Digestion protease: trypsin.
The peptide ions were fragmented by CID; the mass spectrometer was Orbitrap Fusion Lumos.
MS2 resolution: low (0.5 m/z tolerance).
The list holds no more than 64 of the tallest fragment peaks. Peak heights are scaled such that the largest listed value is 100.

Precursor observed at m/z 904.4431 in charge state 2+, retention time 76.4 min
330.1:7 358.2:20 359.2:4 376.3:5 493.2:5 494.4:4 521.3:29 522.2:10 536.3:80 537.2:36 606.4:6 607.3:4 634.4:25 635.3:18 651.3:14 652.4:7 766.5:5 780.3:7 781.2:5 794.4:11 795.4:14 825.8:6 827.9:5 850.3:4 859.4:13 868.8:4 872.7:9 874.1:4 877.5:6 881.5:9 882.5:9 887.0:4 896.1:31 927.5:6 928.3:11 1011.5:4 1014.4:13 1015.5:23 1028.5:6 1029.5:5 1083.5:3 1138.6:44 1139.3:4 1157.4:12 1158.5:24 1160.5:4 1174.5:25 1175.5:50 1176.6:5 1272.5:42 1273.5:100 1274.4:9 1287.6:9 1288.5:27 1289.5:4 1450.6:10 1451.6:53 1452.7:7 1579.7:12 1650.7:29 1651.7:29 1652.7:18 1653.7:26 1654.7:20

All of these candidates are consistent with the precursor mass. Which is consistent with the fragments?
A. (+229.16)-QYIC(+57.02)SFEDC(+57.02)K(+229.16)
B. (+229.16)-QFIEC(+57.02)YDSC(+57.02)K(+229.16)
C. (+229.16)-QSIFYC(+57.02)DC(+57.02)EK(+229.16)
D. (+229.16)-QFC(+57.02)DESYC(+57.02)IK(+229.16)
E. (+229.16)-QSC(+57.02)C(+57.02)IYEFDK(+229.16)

A, that is, (+229.16)-QYIC(+57.02)SFEDC(+57.02)K(+229.16). Ion matches (b and y): 17 for A, 6 for B, 6 for C, 6 for D and 4 for E.

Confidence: near certain, 99%
Identified fragments:
376.3: y1
536.3: y2
651.3: y3
780.3: y4
927.5: y5
1014.4: y6
1174.5: y7
1287.6: y8
1450.6: y9
358.2: b1
521.3: b2
634.4: b3
794.4: b4
881.5: b5
1028.5: b6
1272.5: b8
1011.5: b6-NH3
330.1: a1
493.2: a2
606.4: a3
766.5: a4
1157.4: b7 or y7-NH3
522.2: b2 13C
537.2: y2 13C
652.4: y3 13C
1029.5: b6 13C